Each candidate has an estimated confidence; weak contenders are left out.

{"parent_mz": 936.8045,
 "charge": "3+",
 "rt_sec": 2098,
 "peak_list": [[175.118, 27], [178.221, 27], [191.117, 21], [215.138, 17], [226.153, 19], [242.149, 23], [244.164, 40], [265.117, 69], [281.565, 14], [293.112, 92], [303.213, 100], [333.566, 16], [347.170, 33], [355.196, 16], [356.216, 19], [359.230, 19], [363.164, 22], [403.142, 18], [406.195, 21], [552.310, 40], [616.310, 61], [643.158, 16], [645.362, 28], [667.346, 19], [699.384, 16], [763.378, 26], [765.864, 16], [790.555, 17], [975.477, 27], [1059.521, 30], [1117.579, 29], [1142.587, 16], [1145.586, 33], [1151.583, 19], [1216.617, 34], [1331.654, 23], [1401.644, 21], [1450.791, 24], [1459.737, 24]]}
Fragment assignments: 244.164 y2; 616.310 y5; 763.378 y6; 293.112 b2; 406.195 b3; 1117.579 b9; 1145.586 b20^2; 1331.654 b23^2; 226.153 y2-H2O; 355.196 y3-NH3; 552.310 y5-CH4SO; 699.384 y6-CH4SO; 265.117 a2; 356.216 internal-LEI; 403.142 internal-SDAE
Plausible peptides:
* YEIQVNKLEILGDSDAEKFPM(+15.99)QPK	high, 90%
Molecular formula: C125H198N30O41S | Cleavages seen: 8 of 23 | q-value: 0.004 | From protein: Asparagine--tRNA ligase (asnC, A5FME6) | Species: Flavobacterium johnsoniae | Residues whose order the peaks leave open: Y1-E2, Q4-E9, I10-K18, M21-Q22

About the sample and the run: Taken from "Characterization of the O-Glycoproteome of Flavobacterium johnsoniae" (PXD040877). The sample analysed here came from Flavobacterium johnsoniae UW101. Experimental condition: strain: UW101; material: soluble fraction; extract: SDS-PAGE gel bands, trypsin digest. For digestion, trypsin was used. Analysis was carried out on Orbitrap Fusion Lumos.